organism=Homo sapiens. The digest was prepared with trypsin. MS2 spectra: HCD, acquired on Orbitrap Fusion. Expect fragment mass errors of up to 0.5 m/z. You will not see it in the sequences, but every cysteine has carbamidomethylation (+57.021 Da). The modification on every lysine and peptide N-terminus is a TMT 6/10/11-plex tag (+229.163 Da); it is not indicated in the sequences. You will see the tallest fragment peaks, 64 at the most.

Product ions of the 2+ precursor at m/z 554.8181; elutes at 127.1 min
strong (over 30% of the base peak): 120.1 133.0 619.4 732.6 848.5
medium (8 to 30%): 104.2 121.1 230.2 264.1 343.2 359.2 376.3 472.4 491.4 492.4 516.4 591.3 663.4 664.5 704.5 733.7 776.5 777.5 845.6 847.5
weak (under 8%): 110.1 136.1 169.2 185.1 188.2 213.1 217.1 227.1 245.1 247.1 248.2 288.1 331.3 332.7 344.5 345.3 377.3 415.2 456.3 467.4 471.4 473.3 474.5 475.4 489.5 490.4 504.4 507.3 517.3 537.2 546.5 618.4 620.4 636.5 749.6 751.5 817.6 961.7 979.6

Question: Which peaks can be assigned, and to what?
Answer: 133.0 = y1 +N, 264.1 = y2 +M, 490.4 = y4 +LI, 359.2 = b1 +E, 472.4 = b2 +L, 619.4 = b3 +F, 732.6 = b4 +L, 845.6 = b5 +I, 247.1 = y2-17, 331.3 = a1, 591.3 = a3, 704.5 = a4, 104.2 = Imm-M, 120.1 = Imm-F, 733.7 = b4 isotope

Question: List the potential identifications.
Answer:
#1 ELFLIMN [confident]

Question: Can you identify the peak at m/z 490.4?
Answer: The peak at m/z 490.4 is assigned to y4, which represents the last 4 residues (LIMN), charge 1+.